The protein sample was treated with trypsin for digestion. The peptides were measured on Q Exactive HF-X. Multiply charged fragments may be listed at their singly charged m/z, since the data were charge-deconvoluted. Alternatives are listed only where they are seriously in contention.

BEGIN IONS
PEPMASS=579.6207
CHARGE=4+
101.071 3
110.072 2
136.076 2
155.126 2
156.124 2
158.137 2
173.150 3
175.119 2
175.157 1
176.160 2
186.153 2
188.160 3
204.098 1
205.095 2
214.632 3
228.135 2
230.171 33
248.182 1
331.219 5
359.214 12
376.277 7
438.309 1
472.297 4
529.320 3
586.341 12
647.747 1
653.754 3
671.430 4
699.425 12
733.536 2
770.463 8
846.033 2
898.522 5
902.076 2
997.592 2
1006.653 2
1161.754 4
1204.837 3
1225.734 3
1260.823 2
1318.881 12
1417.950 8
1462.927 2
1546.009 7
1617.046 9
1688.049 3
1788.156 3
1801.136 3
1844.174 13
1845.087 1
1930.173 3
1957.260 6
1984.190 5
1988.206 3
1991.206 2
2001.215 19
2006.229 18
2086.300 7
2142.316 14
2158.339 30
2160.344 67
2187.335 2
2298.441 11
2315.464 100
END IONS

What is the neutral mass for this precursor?
2314.454 Da, where the mass equals 4 times (m/z − 1.00728).

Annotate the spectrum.
m/z 101.071: imm Q
m/z 228.135: internal-IGG
m/z 230.171: intact tag
m/z 331.219: a_1
m/z 359.214: b_1
m/z 376.277: y_1
m/z 472.297: b_2
m/z 529.320: b_3
m/z 586.341: b_4
m/z 671.430: a_5
m/z 699.425: b_5
m/z 733.536: y_2
m/z 770.463: b_6
m/z 898.522: b_7
m/z 997.592: b_8
m/z 1204.837: y_4
m/z 1318.881: y_5
m/z 1417.950: y_6
m/z 1546.009: y_7
m/z 1617.046: y_8
m/z 1844.174: y_11
m/z 1957.260: y_12
m/z 2315.464: prec

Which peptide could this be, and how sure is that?
  [+229.1629]-EIGGLAQVNK[+229.1629]NK[+229.1629]K[+229.1629], probability 99%

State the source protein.
AT-rich interactive domain-containing protein 1B (ARID1B, Q8NFD5), residues 1179 to 1191.

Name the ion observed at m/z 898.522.
Ion b_7 is the peak at m/z 898.522: the first 7 residues (EIGGLAQ), charge 1+.

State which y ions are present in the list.
y1, y2, y4, y5, y6, y7, y8, y11 and y12.